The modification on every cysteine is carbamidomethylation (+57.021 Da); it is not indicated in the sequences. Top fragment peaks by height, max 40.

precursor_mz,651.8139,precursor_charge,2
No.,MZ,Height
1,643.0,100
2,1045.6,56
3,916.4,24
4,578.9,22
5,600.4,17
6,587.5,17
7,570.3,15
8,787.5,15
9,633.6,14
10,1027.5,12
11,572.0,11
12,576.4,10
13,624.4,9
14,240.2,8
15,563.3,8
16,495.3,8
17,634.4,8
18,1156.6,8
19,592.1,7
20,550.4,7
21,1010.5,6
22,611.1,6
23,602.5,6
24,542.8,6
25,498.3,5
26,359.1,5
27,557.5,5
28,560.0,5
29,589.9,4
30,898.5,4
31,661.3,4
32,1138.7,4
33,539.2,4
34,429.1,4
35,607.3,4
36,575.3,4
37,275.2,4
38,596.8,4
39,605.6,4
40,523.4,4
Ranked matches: {"EKEEYEGYKK": "99%"}
Modifications: none | Elemental formula: C58H87N13O21 | Theoretical neutral mass: 1301.6139 Da | Precursor mass error: -0.5 ppm | Intensity explained: 61% | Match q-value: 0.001 | Measured neutral mass: 1301.613 Da
Fragment assignments: y2 at 275.2, y4 at 495.3, y5 at 624.4, y6 at 787.5, y7 at 916.4, y8 at 1045.6, y8^2 at 523.4, y9^2 at 587.5, y5-NH3 at 607.3, y7-H2O at 898.5, y8-H2O at 1027.5, b2-H2O at 240.2, b4-H2O at 498.3, b5-H2O at 661.3, b8-H2O at 1010.5, b9-H2O at 1138.7, precursor-H2O^2 at 643.0

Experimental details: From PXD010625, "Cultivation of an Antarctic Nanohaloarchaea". Proteins were digested with trypsin. Analysis was carried out on Orbitrap Fusion Lumos. Fragments were measured at unit resolution, so match them within 0.5 m/z.